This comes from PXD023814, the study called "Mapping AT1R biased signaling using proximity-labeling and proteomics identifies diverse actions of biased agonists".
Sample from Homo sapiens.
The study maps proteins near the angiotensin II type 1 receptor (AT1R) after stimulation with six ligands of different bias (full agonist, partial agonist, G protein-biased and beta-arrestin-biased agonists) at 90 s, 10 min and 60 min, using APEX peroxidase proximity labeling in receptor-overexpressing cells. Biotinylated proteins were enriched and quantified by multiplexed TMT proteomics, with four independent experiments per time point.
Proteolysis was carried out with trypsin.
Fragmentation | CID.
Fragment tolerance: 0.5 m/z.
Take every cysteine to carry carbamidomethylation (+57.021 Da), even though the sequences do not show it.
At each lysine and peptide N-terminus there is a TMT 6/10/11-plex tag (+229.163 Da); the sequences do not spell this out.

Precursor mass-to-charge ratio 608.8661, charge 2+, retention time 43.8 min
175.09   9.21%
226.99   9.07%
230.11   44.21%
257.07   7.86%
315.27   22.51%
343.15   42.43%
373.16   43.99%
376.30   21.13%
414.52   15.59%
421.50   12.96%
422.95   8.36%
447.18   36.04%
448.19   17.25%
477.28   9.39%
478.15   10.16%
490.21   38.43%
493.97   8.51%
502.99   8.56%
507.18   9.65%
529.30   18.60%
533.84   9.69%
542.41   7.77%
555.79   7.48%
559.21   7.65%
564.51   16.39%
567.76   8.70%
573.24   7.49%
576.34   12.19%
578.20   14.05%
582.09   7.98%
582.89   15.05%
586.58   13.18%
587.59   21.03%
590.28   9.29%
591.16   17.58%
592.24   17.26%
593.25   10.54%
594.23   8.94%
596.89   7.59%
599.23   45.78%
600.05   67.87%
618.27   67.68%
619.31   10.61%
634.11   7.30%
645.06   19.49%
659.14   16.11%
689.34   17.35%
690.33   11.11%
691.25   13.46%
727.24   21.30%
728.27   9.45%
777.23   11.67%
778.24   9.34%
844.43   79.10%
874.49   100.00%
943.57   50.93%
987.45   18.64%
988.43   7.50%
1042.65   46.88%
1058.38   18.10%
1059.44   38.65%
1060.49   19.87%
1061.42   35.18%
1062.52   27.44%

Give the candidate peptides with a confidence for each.
- LFQPEVVR (99%)

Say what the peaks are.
{"y1+": 175.09, "y2-NH3+": 257.07, "a1+": 315.27, "b1+": 343.15, "y3+": 373.16, "b2+": 490.21, "y5-NH3+": 582.09, "a3+": 590.28, "y5+": 599.23, "parent-H2O++": 600.05, "b3+": 618.27, "b3+ isotope": 619.31, "y6+": 727.24, "y6+ isotope": 728.27, "b5+": 844.43, "y7+": 874.49, "b6+": 943.57, "b7+": 1042.65}